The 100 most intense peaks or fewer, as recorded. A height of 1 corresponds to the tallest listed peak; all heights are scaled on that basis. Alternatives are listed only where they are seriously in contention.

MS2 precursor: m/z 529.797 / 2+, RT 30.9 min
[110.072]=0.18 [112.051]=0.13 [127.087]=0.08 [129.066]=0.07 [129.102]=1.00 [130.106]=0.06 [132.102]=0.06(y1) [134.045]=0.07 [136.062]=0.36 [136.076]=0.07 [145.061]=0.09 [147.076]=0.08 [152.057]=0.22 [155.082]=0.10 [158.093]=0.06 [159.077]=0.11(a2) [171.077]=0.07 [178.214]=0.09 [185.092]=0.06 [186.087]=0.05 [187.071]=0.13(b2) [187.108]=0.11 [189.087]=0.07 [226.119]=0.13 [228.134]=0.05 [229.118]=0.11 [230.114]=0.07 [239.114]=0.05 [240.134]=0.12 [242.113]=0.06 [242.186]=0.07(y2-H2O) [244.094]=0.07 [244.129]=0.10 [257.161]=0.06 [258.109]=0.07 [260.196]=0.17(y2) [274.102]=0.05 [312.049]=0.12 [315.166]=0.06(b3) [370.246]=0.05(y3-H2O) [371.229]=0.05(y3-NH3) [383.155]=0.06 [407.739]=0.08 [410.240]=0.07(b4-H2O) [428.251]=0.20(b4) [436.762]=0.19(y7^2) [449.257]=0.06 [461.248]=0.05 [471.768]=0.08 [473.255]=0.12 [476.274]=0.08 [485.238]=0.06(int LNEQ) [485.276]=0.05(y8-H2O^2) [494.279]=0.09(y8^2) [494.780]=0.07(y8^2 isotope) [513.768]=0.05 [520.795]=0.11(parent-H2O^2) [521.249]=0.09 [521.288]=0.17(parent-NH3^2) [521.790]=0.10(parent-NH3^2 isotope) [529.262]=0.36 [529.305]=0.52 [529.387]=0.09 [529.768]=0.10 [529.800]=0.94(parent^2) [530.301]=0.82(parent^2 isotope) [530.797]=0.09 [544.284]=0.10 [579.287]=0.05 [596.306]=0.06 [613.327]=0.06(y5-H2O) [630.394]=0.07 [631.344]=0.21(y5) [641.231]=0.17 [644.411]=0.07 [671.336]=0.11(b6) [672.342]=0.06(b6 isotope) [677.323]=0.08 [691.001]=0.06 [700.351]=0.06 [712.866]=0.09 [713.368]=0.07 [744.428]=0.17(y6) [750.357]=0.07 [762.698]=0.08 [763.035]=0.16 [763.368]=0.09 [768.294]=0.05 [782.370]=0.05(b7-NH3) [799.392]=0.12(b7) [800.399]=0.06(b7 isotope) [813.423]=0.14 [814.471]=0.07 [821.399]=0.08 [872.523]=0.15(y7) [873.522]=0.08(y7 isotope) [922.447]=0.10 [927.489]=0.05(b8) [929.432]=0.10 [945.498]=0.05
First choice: ADKLNEQKL
Chance of being right: 99%
PTMs: none
Formula: C45H79N13O16
Matched intensity: 38%
Bonds covered: 7 of 8
From protein: ATP synthase peripheral stalk subunit b, mitochondrial (ATP5PB, P24539)
Residues: 124-132
Protein's organism: Homo sapiens
Precursor neutral mass: 1057.579 Da
Order taken from the database: N5-E6

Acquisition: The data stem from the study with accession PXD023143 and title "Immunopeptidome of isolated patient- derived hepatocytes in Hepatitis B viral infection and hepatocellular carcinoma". Organism of origin: Homo sapiens. Recorded for this sample: extract: HLA-I bound peptides (immunoprecipitation). Prep note: protease digestion skipped. MS instrument: Orbitrap Fusion Lumos | fragmentation: HCD.